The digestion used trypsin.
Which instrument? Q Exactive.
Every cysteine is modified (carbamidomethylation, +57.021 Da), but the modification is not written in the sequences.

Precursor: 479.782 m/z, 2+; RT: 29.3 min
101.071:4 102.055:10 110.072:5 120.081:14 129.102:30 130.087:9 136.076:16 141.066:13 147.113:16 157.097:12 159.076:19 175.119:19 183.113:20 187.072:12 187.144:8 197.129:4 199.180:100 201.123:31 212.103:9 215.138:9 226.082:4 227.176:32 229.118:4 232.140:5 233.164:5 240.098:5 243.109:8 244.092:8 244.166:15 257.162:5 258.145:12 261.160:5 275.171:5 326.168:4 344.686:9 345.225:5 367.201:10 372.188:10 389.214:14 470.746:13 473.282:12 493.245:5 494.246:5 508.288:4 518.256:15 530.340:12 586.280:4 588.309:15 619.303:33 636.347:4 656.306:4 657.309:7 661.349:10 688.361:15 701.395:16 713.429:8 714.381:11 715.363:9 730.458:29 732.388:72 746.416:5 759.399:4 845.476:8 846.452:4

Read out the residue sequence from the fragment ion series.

The neutral mass calculated from the precursor m/z 479.782 and charge 2+ is 957.549 Da.

Series: y; read from: C-terminus; start: water plus a proton (19.018):
y1 147.113: +128.095 = K
y2 275.171: +128.058 = Q
y3 389.214: +114.043 = N
y4 518.256: +129.042 = E
y5 619.303: +101.047 = T
y6 732.388: +113.085 = L/I
y7 845.476: +113.088 = L/I
Taking the last y ion from MH+ leaves 113.08 = L/I

Peptide matched to the spectrum: LILTENQK, computed mass 957.549 Da. Telling L from I takes more than these masses.

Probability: 0.99
Labelled peaks:
m/z 199.18: a_2
m/z 732.39: y_6
m/z 619.30: y_5
m/z 227.18: b_2
m/z 129.10: y_1-H2O
m/z 147.11: y_1
m/z 518.26: y_4
m/z 389.21: y_3
m/z 258.15: y_2-NH3
m/z 714.38: y_6-H2O
m/z 102.06: immonium E
m/z 372.19: y_3-NH3
m/z 715.36: y_6-NH3
m/z 130.09: y_1-NH3
m/z 215.14: LT internal
m/z 243.11: NQ internal
m/z 187.14: LT-CO internal
m/z 845.48: y_7
m/z 244.09: EN internal
m/z 275.17: y_2
m/z 257.16: y_2-H2O
m/z 197.13: LT-H2O internal
m/z 101.07: immonium Q
m/z 226.08: EN-H2O internal